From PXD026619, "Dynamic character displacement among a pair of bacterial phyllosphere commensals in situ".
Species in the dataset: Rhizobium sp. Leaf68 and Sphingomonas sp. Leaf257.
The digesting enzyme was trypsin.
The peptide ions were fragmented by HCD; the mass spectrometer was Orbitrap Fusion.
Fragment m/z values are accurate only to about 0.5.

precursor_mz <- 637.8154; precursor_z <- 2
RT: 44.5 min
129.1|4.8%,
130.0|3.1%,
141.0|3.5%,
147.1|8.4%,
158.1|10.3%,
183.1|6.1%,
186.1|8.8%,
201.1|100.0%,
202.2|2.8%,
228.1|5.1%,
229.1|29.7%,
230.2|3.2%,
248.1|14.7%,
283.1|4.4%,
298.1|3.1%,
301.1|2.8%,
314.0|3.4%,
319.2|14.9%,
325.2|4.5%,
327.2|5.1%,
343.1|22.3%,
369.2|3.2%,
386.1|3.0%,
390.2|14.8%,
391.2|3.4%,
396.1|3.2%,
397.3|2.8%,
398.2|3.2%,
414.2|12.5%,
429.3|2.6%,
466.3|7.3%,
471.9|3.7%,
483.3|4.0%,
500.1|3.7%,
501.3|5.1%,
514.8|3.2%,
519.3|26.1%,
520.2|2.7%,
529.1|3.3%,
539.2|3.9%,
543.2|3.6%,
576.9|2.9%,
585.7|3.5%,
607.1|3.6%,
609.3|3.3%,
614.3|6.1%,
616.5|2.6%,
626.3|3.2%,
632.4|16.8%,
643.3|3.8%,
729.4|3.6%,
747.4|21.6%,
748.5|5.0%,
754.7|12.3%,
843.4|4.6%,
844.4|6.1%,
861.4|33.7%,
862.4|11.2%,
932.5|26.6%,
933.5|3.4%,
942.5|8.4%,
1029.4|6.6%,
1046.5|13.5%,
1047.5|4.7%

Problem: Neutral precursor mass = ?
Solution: Neutral mass: 1273.616 Da; formula: (m/z − 1.00728) × 2.

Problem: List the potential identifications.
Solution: DLNANDIEAATK
Probability correct: 0.99
Could also be: nothing close

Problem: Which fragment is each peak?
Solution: y_1 (147.1), y_2 (248.1), y_3 (319.2), y_4 (390.2), y_5 (519.3), y_6 (632.4), y_7 (747.4), y_8 (861.4), y_9 (932.5), y_10 (1046.5), b_2 (229.1), b_3 (343.1), b_4 (414.2), b_6 (643.3), y_1-H2O (129.1), y_3-H2O (301.1), y_5-H2O (501.3), y_6-H2O (614.3), y_7-H2O (729.4), y_8-H2O (843.4), y_8-NH3 (844.4), y_10-NH3 (1029.4), b_3-H2O (325.2), b_6-NH3 (626.3), a_2 (201.1), a_4 (386.1), a_5 (500.1), y_4 M+1 (391.2), y_5 M+1 (520.2), y_7 M+1 (748.5), y_8 M+1 (862.4), y_9 M+1 (933.5), y_10 M+1 (1047.5)